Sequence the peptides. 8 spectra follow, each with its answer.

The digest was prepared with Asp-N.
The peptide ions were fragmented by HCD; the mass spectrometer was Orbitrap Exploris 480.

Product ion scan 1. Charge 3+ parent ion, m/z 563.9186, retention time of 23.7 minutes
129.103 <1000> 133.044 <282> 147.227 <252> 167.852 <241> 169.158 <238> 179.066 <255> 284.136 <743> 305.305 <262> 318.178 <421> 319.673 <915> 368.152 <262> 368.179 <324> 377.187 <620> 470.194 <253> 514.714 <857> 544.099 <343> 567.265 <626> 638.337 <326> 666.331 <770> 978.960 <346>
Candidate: SRHEGVSC(cam)DAC(cam)LKGN
Conf.: 0.90
Mass error: -1.1 ppm | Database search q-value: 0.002 | Observed mass: 1688.734 Da | Specificity: one end was not made by the enzyme | Stretches of unproven order: S1-G5, C8-D9, A10-L12, K13-N15
Peak assignments: y(3) at 318.178, b(5) at 567.265, b(5)^2+ at 284.136, b(6) at 666.331, b(7)^2+ at 377.187, b(9)^2+ at 514.714, b(7)-H2O^2+ at 368.179, a(6) at 638.337, imm. C(cam) at 133.044

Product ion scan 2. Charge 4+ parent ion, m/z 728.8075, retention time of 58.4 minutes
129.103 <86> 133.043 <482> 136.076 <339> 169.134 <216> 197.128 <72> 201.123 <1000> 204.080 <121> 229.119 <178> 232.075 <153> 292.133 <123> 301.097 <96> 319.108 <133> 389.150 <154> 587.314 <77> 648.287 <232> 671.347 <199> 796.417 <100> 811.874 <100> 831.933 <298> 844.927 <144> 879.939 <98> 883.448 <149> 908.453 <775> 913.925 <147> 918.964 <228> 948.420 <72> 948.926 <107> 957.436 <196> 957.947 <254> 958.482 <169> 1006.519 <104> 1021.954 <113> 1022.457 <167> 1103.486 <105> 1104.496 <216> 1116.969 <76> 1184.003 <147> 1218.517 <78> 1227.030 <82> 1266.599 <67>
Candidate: DLC(cam)ASC(cam)YESGATTTRHTTDHPMQC(cam)I
Conf.: 0.90
Mass error: +0.5 ppm | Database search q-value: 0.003 | Observed mass: 2911.201 Da | Specificity: one end was not made by the enzyme | Stretches of unproven order: D1-L2, S5-C6, G10-H20, P21-Q23, C24-I25
Peak assignments: y(2) at 292.133, y(5) at 648.287, y(16)^2+ at 913.925, y(17)^2+ at 957.436, y(18)^2+ at 1021.954, y(19)^2+ at 1103.486, y(21)^2+ at 1227.030, b(2) at 229.119, b(3) at 389.150, y(17)-NH3^2+ at 948.926, y(21)-NH3^2+ at 1218.517, a(2) at 201.123, int(C(cam)AS-H2O) at 301.097, int(C(cam)AS) at 319.108, imm. C(cam) at 133.043, imm. Y at 136.076, y(18)^2+ M+1 at 1022.457

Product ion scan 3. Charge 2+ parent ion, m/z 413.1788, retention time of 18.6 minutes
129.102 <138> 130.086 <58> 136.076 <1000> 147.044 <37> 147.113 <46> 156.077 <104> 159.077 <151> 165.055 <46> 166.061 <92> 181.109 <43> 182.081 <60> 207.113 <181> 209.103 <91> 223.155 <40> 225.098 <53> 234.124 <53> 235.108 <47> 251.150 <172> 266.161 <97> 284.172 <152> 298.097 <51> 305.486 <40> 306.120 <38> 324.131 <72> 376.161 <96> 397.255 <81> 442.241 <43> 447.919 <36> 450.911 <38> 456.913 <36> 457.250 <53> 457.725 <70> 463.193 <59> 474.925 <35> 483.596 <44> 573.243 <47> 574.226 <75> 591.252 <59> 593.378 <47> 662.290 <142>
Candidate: YAQSHGY
Conf.: 0.99
Mass error: -2.7 ppm | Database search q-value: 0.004 | Observed mass: 824.343 Da | Specificity: one end was not made by the enzyme | Stretches of unproven order: H5-G6
Peak assignments: y(1) at 182.081, y(3) at 376.161, y(4) at 463.193, y(5) at 591.252, y(6) at 662.290, b(2) at 235.108, y(5)-H2O at 573.243, y(5)-NH3 at 574.226, a(2) at 207.113, int(SH) at 225.098, imm. Y at 136.076

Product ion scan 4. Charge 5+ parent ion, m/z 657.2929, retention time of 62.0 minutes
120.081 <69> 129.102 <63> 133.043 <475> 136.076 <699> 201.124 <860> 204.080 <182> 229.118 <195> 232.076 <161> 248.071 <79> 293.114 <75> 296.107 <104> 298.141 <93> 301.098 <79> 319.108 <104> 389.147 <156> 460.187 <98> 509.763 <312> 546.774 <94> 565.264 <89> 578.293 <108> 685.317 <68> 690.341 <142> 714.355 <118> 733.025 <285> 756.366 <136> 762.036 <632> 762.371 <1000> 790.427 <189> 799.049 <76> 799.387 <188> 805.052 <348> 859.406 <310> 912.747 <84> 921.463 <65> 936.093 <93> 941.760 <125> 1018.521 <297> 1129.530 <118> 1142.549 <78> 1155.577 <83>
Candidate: DLC(cam)ASC(cam)YESGATTTRHTTDHPMQC(cam)ILTR
Conf.: 0.90
Mass error: -1.2 ppm | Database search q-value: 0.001 | Observed mass: 3281.428 Da | Specificity: one end was not made by the enzyme | Stretches of unproven order: D1-L2, G10-A11, T12-D19, Q23-R28
Peak assignments: y(6) at 790.427, y(7) at 921.463, y(8) at 1018.521, y(8)^2+ at 509.763, y(9) at 1155.577, y(9)^2+ at 578.293, y(17)^3+ at 690.341, y(19)^3+ at 733.025, y(20)^2+ at 1142.549, y(20)^3+ at 762.036, y(21)^3+ at 805.052, y(22)^3+ at 859.406, y(23)^3+ at 912.747, y(24)^3+ at 941.760, b(2) at 229.118, b(3) at 389.147, b(4) at 460.187, a(2) at 201.124, int(C(cam)A-CO) at 204.080, int(C(cam)A) at 232.076, int(SC(cam)) at 248.071, int(YE) at 293.114, int(C(cam)AS-H2O) at 301.098, int(C(cam)AS) at 319.108, imm. C(cam) at 133.043, imm. Y at 136.076, y(20)^3+ M+1 at 762.371

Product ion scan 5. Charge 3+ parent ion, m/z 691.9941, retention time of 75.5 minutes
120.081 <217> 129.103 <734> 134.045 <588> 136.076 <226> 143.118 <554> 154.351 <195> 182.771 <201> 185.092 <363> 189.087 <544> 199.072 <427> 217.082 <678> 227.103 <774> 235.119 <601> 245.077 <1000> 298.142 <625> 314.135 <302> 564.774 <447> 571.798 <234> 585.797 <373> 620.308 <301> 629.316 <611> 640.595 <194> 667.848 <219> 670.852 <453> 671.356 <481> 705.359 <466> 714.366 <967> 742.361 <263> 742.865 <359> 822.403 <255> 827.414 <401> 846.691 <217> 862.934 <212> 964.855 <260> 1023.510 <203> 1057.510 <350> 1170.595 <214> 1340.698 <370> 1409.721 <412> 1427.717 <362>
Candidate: AVPHPRFYC(cam)VLSPEASED
Conf.: 0.90
Mass error: -1.0 ppm | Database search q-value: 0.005 | Observed mass: 2072.960 Da | Specificity: one end was not made by the enzyme | Stretches of unproven order: A1-C9, V10-L11, P13-E14, S16-E17
Peak assignments: y(1) at 134.045, b(9)^2+ at 564.774, b(11) at 1340.698, b(11)^2+ at 670.852, b(12) at 1427.717, b(12)^2+ at 714.366, b(14)^2+ at 827.414, b(15)^2+ at 862.934, y(2)-H2O at 245.077, b(12)-H2O at 1409.721, b(12)-H2O^2+ at 705.359, a(2) at 143.118, int(SP) at 185.092, int(SE-CO) at 189.087, int(SE-H2O) at 199.072, int(SE) at 217.082, int(PE) at 227.103, int(PH) at 235.119, int(PEA) at 298.142, int(SPE) at 314.135, imm. F at 120.081, imm. Y at 136.076, b(11)^2+ M+1 at 671.356

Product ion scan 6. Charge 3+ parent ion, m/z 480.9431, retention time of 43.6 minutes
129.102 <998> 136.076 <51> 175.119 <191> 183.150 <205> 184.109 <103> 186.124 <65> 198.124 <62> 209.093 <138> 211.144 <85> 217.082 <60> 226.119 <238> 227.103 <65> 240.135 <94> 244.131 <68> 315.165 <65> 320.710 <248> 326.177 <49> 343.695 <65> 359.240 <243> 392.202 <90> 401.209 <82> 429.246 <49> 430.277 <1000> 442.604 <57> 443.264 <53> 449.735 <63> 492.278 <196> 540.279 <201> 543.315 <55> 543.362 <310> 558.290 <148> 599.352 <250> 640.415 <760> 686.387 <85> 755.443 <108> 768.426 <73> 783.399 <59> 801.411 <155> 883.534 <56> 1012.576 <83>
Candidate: DKGKEKDPLAALR
Conf.: 0.98
Mass error: -1.5 ppm | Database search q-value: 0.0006 | Observed mass: 1439.807 Da | Specificity: one end was not made by the enzyme | Stretches of unproven order: G3-K4, A11-L12
Peak assignments: y(1) at 175.119, y(3) at 359.240, y(4) at 430.277, y(5) at 543.362, y(6) at 640.415, y(6)^2+ at 320.710, y(7) at 755.443, y(8) at 883.534, y(9) at 1012.576, y(11)^2+ at 599.352, y(12)^3+ at 442.604, b(2) at 244.131, b(4) at 429.246, b(5) at 558.290, b(6) at 686.387, b(6)^2+ at 343.695, b(7) at 801.411, b(7)^2+ at 401.209, b(8)^2+ at 449.735, b(2)-H2O at 226.119, b(2)-NH3 at 227.103, b(5)-H2O at 540.279, b(7)-H2O at 783.399, b(7)-H2O^2+ at 392.202, int(PL-CO) at 183.150, int(KG) at 186.124, int(PL) at 211.144, int(GKE) at 315.165, int(KGKE) at 443.264

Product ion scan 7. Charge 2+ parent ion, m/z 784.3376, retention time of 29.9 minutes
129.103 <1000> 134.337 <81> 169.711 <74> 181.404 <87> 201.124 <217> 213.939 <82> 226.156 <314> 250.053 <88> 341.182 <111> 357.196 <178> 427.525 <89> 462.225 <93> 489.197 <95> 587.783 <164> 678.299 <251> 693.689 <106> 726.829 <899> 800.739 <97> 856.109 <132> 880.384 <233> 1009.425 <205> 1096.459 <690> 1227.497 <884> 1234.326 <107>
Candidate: DPKMSETERQSME
Conf.: 0.99
Mass error: -3.0 ppm | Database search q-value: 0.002 | Observed mass: 1566.661 Da | Specificity: one end was not made by the enzyme | Stretches of unproven order: T7-E13
Peak assignments: y(7) at 880.384, y(8) at 1009.425, y(9) at 1096.459, y(10) at 1227.497, y(11)^2+ at 678.299, y(12)^2+ at 726.829, b(3) at 341.182, int(PK) at 226.156, int(PKM) at 357.196

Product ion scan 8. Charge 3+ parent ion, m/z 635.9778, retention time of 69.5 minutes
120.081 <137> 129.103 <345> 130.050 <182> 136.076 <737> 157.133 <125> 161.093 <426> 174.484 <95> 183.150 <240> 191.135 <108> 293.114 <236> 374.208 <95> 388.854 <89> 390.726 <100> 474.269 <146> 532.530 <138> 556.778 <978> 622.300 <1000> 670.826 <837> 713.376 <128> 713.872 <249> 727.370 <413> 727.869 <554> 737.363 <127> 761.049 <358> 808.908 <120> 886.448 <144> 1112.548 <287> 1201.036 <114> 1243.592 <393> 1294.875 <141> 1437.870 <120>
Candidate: LAEYIRHNDMPIYEAA
Conf.: 0.90
Mass error: +1.3 ppm | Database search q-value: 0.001 | Observed mass: 1904.912 Da | Specificity: one end was not made by the enzyme | Stretches of unproven order: L1-D9, Y13-E14
Peak assignments: y(2) at 161.093, b(9) at 1112.548, b(9)^2+ at 556.778, b(10) at 1243.592, b(10)^2+ at 622.300, b(11)^2+ at 670.826, b(12)^2+ at 727.370, a(2) at 157.133, int(EY) at 293.114, int(PIY) at 374.208, imm. Y at 136.076, b(12)^2+ M+1 at 727.869